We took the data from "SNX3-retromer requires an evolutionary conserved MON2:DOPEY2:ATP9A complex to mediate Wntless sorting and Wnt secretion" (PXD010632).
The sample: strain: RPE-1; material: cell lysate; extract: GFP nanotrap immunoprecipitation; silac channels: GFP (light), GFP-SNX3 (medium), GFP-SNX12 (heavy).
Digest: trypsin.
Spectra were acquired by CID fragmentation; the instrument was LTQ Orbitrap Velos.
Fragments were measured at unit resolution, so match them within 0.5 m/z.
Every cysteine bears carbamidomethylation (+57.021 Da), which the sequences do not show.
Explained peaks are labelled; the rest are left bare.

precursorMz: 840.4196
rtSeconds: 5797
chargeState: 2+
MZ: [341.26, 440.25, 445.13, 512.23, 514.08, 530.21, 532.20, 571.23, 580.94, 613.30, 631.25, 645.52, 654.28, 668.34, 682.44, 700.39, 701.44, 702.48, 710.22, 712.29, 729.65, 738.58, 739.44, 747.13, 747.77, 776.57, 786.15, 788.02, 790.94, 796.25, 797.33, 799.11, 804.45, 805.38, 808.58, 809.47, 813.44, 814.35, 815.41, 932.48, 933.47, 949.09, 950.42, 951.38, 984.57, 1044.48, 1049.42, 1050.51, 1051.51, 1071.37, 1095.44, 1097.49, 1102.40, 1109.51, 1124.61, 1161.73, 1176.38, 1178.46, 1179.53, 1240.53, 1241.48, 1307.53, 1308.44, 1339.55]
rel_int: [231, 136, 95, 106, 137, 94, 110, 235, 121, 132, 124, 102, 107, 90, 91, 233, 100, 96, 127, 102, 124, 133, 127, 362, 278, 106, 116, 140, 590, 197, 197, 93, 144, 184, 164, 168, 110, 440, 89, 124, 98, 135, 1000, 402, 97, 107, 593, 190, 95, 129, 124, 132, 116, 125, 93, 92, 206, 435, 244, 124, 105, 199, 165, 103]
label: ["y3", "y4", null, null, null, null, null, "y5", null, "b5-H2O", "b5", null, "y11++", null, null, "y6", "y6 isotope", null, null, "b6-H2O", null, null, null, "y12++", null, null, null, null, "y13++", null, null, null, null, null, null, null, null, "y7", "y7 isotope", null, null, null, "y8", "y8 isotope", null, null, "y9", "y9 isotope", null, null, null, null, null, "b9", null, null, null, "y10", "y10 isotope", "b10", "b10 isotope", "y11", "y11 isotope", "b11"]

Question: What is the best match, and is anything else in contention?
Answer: VSWEEVK(+8)NEMVGEK(+8) [99%]

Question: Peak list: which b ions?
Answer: b5, b9, b10 and b11.